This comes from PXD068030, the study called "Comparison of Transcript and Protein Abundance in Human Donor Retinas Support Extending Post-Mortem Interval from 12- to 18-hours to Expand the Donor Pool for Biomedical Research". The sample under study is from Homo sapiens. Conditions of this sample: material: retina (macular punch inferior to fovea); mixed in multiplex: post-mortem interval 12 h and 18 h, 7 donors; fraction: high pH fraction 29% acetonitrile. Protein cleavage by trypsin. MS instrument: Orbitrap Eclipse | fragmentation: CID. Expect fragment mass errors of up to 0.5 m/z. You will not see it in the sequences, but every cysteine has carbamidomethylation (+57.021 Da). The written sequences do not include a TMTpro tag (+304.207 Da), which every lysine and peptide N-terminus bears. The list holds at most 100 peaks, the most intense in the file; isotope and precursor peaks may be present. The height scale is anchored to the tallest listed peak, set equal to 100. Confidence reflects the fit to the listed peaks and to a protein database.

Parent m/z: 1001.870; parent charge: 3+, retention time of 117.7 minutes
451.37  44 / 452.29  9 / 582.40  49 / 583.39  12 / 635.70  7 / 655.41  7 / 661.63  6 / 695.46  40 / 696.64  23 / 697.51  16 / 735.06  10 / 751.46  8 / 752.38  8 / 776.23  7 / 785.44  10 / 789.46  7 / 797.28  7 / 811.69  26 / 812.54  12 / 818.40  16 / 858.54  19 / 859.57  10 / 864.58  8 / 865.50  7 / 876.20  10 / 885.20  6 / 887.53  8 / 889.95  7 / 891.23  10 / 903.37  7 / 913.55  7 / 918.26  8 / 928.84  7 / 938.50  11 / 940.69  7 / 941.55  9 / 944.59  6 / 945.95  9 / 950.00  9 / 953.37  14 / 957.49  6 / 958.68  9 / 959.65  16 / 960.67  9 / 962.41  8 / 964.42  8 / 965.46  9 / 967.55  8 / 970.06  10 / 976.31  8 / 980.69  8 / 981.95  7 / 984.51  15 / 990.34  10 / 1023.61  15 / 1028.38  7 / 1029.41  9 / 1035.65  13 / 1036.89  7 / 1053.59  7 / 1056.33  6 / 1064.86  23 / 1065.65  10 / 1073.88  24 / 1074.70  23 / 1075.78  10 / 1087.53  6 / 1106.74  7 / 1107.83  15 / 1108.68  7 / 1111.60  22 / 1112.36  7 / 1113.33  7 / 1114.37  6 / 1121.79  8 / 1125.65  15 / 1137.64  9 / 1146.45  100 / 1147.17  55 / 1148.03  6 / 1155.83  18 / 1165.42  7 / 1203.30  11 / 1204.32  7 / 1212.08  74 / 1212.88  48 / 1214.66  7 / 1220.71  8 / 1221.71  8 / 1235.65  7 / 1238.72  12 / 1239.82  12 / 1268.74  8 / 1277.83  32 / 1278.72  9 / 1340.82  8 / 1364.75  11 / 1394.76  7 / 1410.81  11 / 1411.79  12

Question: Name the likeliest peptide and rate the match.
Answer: SM(+15.99)VILTSSVTAGTAEEFTYIMK
Confidence: 99%

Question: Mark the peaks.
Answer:
b19-H2O²⁺: 1146.45
b20²⁺: 1212.08
y2: 582.40
y1: 451.37
y3: 695.46
b14-H2O²⁺: 811.69
b18²⁺: 1073.88
y3+i: 696.64
y4: 858.54
y5: 959.65
y2+i: 583.39
b9: 1238.72
b11: 1410.81
y8: 1364.75
y4+i: 859.57
b15-H2O²⁺: 876.20
y5+i: 960.67
y5-H2O: 941.55
y1+i: 452.29
b5: 864.58
b9-H2O: 1220.71
b4: 751.46
y7: 1235.65
y6: 1106.74

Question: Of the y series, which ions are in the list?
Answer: y1, y2, y3, y4, y5, y6, y7 and y8.

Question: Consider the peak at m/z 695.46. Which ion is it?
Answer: The peak at m/z 695.46 comes from y3, that is, the last 3 residues (IMK), charge 1+.